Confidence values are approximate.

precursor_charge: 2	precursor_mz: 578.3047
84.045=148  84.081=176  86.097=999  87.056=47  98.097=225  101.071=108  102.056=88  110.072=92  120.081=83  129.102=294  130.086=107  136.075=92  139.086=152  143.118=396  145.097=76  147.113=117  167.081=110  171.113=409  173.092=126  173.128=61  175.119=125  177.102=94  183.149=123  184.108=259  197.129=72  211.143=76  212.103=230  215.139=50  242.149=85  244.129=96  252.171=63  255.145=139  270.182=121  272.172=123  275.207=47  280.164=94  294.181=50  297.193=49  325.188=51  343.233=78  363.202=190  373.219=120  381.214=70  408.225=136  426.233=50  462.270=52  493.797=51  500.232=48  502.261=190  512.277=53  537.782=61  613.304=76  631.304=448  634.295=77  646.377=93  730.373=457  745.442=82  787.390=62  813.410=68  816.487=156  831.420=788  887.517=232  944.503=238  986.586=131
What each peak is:
  175.119 y1 +R
  272.172 y2 +P
  373.219 y3 +T
  502.261 y4 +E
  631.304 y5 +E
  730.373 y6 +V
  831.420 y7 +T
  944.503 y8 +L
  212.103 b2 +(cam)-GP
  325.188 b3 +L
  426.233 b4 +T
  255.145 y2-NH3
  813.410 y7-H2O
  512.277 y9-H2O^2+
  408.225 b4-H2O
  87.056 a1
  184.108 a2
  297.193 a3
  183.149 PL-CO internal
  197.129 LT-H2O internal
  211.143 PL internal
  215.139 LT internal
  84.045 imm(E-H2O)
  86.097 imm(L/I)
  102.056 imm(E)
Best match: (cam)-GPLTVEETPR
Chance of being right: 70%

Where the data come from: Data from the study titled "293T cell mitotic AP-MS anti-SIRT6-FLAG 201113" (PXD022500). This one is from Homo sapiens. Recorded for this sample: strain: HEK293T; material: cells; treatment: paclitaxel (mitotic arrest); time: mitosis; medium: DMEM with 10% fetal bovine serum; extract: anti-FLAG immunoprecipitation, in-gel digest. The enzyme used for digestion was trypsin. Which instrument and fragmentation? Q Exactive HF and HCD.